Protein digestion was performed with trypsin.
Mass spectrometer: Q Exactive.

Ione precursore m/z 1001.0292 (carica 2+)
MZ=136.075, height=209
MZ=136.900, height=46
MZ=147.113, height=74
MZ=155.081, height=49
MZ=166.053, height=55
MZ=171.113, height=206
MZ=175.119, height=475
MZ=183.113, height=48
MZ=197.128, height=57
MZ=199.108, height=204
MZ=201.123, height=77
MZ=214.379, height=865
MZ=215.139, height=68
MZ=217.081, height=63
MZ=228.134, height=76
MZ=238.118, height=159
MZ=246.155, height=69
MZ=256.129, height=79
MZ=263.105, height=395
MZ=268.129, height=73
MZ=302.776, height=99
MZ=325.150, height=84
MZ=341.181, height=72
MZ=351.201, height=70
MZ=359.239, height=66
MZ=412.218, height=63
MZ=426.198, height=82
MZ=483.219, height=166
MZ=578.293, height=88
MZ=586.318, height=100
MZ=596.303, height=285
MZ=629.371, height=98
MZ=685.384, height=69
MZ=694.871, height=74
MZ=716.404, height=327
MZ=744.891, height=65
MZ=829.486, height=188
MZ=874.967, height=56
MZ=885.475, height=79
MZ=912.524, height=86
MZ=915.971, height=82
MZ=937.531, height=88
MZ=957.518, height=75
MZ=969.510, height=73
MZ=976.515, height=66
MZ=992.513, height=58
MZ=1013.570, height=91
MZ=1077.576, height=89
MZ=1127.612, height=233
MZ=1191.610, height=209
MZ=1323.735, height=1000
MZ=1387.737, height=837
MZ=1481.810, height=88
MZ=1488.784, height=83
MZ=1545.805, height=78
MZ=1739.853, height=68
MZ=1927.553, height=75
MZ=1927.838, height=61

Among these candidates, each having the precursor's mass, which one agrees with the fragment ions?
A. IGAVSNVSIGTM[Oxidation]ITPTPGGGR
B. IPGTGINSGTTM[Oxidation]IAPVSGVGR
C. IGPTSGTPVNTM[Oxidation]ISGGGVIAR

C. b and y ion matches: 3 for A, 1 for B and 16 for C.

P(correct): 99%
Peak identities:
175.12 → y1
246.16 → y2
359.24 → y3
629.37 → y7
716.40 → y8
829.49 → y9
976.52 → y10
1077.58 → y11
1191.61 → y12
596.30 → y12^2
1387.74 → y14
1488.78 → y15
744.89 → y15^2
1545.81 → y16
915.97 → y19^2
171.11 → b2
912.52 → y10-CH4SO
1013.57 → y11-CH4SO
1127.61 → y12-CH4SO
1323.74 → y14-CH4SO
1481.81 → y16-CH4SO
351.20 → b4-H2O
992.51 → parent-NH3^2
238.12 → internal-GPT-H2O
256.13 → internal-GPT
412.22 → internal-TPVN